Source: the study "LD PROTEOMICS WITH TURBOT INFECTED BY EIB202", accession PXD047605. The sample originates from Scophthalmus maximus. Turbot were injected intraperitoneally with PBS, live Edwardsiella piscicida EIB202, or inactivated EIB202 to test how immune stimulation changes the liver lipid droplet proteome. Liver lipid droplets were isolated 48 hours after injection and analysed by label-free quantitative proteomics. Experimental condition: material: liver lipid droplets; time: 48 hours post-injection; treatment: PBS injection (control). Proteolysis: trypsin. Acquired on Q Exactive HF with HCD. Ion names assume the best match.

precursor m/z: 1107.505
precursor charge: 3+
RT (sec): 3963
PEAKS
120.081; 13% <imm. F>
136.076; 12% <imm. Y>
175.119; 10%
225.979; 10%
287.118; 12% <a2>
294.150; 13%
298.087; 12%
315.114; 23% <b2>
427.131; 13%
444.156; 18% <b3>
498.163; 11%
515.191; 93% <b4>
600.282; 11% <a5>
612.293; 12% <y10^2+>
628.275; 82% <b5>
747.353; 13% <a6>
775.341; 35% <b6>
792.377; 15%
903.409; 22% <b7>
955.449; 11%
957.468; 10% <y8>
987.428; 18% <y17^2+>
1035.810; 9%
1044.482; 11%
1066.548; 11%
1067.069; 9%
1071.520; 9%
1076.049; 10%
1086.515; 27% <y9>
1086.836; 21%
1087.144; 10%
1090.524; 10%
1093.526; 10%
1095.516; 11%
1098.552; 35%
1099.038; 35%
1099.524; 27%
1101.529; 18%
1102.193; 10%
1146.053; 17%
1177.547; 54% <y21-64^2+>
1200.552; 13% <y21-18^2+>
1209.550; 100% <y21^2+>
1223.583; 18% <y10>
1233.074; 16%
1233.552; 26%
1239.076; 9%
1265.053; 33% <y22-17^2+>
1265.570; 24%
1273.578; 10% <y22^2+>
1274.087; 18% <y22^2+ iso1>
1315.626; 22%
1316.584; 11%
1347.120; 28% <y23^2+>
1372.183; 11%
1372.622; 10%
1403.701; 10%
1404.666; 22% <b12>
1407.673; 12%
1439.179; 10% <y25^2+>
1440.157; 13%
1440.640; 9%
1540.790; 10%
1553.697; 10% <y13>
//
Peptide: [+57.0215]-C[+57.0215]PEALFQPSFLGM[+15.9949]ESC[+57.0215]GIHETTYNSIMK
Certainty: low, 40%